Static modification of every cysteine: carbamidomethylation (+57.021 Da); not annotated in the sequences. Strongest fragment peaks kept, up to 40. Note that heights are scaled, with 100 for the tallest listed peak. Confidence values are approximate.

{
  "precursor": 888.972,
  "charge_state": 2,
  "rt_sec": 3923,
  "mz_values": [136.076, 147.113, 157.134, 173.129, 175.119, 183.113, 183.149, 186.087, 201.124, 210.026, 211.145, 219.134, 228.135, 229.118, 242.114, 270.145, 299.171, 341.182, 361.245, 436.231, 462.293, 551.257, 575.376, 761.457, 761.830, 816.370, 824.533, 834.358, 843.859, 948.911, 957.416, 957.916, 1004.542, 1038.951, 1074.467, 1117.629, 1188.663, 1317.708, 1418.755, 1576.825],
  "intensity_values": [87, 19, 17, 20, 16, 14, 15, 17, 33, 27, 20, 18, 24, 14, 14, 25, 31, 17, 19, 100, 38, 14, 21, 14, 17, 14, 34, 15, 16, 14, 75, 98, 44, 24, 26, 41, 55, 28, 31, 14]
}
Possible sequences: {"VTSATEALDQWLTTLK": "secure"}
Modified residues: none
Monoisotopic mass: 1775.9305 Da
Bonds covered: 11 of 15
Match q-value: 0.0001
Protein match: Slr0363 protein (slr0363, Q55581)
Residues: 138-153
Species: Synechocystis sp.
Observed mass: 1775.929 Da
Residues whose order the peaks leave open: V1-T2, S3-A4, D9-Q10, T14-L15
Peaks accounted for: 147.113 y1 | 173.129 a2 | 183.113 b2-18 | 201.124 b2 | 270.145 b3-18 | 341.182 b4-18 | 361.245 y3 | 462.293 y4 | 575.376 y5 | 761.457 y6 | 1004.542 y8 | 1117.629 y9 | 1188.663 y10 | 1317.708 y11 | 1418.755 y12 | 1576.825 y14

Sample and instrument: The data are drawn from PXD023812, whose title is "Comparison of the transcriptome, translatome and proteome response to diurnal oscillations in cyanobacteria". Sample species: Synechocystis sp. PCC 6803 substr. GT-I. Experimental condition: strain: PCC 6803 substrain GT-I; material: cells; medium: BG-11; setting: turbidostat photobioreactor, artificial day-night light regime, 7% CO2. Enzymatic digestion was performed using trypsin. Tandem mass spectra were obtained on Q Exactive HF by means of HCD fragmentation.